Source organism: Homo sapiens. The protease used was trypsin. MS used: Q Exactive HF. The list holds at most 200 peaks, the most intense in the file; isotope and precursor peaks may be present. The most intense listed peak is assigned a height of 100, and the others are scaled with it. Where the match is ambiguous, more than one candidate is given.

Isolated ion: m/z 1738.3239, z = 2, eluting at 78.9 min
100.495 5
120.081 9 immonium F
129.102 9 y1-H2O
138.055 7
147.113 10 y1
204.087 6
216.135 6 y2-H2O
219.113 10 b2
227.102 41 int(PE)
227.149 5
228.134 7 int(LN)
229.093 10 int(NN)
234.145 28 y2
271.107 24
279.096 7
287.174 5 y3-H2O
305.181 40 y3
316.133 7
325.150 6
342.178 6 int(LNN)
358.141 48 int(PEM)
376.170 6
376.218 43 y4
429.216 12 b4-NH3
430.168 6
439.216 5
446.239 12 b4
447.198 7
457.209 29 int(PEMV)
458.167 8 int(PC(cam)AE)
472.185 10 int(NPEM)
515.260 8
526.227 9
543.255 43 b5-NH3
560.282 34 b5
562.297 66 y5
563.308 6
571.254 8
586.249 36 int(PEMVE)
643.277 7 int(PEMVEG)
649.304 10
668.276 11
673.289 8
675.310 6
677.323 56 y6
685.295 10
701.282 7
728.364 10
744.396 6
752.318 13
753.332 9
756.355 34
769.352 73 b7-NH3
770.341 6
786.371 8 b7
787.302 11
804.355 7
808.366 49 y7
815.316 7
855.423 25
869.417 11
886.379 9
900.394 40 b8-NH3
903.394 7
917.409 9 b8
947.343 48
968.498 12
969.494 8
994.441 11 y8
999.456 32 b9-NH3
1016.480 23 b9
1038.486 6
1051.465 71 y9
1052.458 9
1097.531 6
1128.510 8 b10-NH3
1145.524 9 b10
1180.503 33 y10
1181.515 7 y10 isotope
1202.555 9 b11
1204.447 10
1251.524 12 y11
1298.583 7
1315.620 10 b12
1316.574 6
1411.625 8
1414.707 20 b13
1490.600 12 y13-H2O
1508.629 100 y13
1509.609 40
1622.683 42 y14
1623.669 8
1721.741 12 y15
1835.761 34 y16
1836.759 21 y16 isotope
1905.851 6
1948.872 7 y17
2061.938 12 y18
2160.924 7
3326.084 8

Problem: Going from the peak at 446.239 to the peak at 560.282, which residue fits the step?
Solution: The residue matching the gap of 114.043 is asparagine (N), residue mass 114.043.

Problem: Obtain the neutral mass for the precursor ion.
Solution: 3474.633 Da, from (m/z − 1.00728) × 2.

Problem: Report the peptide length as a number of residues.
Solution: A total of 31 residues.

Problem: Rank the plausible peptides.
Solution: FALNNPEMVEGLVLINVNPC(cam)AEGWMDWAASK
Estimated probability: 0.99
Other possibilities: none found

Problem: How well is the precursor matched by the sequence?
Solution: The error is -2.2 ppm, given a calculated m/z of 1738.3278.

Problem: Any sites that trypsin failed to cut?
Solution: No.

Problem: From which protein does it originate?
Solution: Protein NDRG1 (NDRG1, Q92597), residues 149 to 179.

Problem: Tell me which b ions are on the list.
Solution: b2, b4, b5, b7, b8, b9, b10, b11, b12 and b13.